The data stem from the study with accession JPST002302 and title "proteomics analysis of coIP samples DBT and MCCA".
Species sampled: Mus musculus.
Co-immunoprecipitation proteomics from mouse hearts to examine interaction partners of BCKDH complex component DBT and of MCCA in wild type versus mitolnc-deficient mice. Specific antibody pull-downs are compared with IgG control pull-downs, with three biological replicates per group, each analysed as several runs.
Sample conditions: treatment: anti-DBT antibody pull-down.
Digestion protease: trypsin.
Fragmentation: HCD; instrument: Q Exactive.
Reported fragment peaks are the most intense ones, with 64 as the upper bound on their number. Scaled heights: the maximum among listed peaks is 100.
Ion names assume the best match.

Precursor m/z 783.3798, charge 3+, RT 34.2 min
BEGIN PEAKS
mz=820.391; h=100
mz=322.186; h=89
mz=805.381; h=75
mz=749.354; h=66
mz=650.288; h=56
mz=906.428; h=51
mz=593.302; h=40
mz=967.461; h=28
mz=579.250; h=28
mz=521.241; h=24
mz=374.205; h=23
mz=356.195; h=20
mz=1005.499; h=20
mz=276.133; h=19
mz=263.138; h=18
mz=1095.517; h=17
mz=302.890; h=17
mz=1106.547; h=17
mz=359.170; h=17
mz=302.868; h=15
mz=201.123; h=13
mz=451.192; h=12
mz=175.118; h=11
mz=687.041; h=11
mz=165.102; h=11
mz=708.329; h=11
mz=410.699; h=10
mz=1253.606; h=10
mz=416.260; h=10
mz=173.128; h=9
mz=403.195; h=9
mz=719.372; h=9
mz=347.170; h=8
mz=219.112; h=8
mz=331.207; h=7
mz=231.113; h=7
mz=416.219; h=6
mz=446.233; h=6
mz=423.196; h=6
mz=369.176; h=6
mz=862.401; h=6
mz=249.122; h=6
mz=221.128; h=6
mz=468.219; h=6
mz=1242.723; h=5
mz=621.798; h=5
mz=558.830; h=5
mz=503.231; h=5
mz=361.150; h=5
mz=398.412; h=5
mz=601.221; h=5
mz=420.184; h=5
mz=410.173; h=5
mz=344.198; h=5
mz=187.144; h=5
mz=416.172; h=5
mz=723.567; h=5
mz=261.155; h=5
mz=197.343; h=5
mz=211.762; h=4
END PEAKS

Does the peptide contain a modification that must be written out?
Yes, specifically acetylation on the N-terminus.

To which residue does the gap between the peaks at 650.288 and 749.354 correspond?
The gap is 99.066, which matches valine (V), residue mass 99.068.

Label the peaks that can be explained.
ion	m/z
y1	175.118
y2	322.186
y3++	219.112
y5	593.302
y6	708.329
y7	805.381
y7++	403.195
y8	906.428
y9	1005.499
y10	1106.547
y11	1253.606
b4	451.192
b5	579.250
b6	650.288
b7	749.354
b8	820.391
b8++	410.699
b9	967.461
b10	1095.517
b11++	621.798
y3-NH3	420.184
a4	423.196
internal-TV-CO	173.128
internal-TV	201.123
internal-FT-CO	221.128
internal-FT-H2O	231.113
internal-FT	249.122
internal-FQ	276.133
internal-AFQ	347.170
internal-PDGV	369.176

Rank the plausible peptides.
{"[+42.0106]-AEAHQAVAFQFTVTPDGVDFR": 0.99}

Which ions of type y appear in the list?
y1, y2, y3, y5, y6, y7, y8, y9, y10 and y11.

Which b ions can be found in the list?
b4, b5, b6, b7, b8, b9, b10 and b11.